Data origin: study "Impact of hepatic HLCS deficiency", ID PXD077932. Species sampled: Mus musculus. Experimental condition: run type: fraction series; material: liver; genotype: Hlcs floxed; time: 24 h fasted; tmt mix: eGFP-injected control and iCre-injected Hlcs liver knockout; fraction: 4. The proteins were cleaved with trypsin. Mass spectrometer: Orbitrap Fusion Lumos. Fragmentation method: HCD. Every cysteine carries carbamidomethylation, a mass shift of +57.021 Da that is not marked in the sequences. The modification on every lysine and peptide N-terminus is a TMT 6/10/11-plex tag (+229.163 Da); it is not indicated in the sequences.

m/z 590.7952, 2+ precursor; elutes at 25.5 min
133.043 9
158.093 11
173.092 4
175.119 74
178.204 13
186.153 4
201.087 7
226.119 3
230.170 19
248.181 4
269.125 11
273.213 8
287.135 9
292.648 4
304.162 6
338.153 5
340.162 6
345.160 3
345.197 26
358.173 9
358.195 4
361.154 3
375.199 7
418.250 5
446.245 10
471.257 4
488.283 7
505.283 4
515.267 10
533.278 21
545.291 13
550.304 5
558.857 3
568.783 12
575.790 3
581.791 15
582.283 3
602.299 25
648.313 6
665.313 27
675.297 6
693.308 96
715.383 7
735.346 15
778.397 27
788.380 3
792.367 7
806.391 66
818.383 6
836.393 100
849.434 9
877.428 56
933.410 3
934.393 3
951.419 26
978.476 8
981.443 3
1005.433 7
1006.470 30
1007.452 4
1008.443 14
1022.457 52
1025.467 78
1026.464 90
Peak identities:
| m/z | ion |
|---|---|
| 175.119 | y1 |
| 304.162 | y2 |
| 375.199 | y3 |
| 488.283 | y4 |
| 648.313 | y5 |
| 735.346 | y6 |
| 836.393 | y7 |
| 345.197 | b1 |
| 446.245 | b2 |
| 533.278 | b3 |
| 693.308 | b4 |
| 806.391 | b5 |
| 877.428 | b6 |
| 1006.470 | b7 |
| 158.093 | y1-17 |
| 287.135 | y2-17 |
| 358.173 | y3-17 |
| 471.257 | y4-17 |
| 818.383 | y7-18 |
| 515.267 | b3-18 |
| 675.297 | b4-18 |
| 788.380 | b5-18 |
| 418.250 | a2 |
| 505.283 | a3 |
| 665.313 | a4 |
| 778.397 | a5 |
| 849.434 | a6 |
| 978.476 | a7 |
| 581.791 | precursor-18^2 |
| 582.283 | precursor-17^2 |
| 173.092 | int(AE-28) |
| 201.087 | int(AE) |
| 345.160 | int(CLA) |
| 361.154 | int(SCL) |
| 133.043 | C(cam) immonium |
| 230.170 | intact tag |
Suggested sequence: DTSCLAER
ID confidence: 0.99
Mods: only the fixed ones
Chemical formula: C44[13C]4H82N13[15N]O18S
Calculated mass: 1179.5757 Da
Error: +0.1 ppm
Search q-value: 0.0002
From protein: Protein canopy homolog 3 (Cnpy3, Q9DAU1)
Position in protein: 203-210
Taxon: Mus musculus